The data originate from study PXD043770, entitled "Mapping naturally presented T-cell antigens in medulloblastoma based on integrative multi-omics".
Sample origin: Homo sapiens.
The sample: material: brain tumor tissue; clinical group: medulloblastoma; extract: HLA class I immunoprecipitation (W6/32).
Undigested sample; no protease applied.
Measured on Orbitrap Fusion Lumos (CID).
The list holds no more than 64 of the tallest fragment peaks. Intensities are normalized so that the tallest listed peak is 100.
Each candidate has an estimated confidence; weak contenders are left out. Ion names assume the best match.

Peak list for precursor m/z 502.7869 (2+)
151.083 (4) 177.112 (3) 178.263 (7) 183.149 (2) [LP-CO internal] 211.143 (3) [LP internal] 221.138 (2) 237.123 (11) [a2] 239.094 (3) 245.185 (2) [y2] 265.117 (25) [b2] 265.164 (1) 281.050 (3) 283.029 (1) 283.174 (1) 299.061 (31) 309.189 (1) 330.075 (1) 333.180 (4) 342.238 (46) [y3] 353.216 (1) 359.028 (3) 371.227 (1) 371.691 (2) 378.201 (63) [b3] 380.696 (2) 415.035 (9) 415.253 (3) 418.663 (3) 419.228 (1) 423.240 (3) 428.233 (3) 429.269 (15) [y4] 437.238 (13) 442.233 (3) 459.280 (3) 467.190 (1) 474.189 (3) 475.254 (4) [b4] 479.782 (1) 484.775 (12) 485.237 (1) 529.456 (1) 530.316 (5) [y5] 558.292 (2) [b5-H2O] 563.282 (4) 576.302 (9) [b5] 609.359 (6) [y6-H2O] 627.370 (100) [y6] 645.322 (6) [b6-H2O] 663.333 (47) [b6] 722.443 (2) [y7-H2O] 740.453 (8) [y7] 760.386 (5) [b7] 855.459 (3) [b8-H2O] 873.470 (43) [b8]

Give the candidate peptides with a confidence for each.
TYLPTSPLL
P(correct): 0.99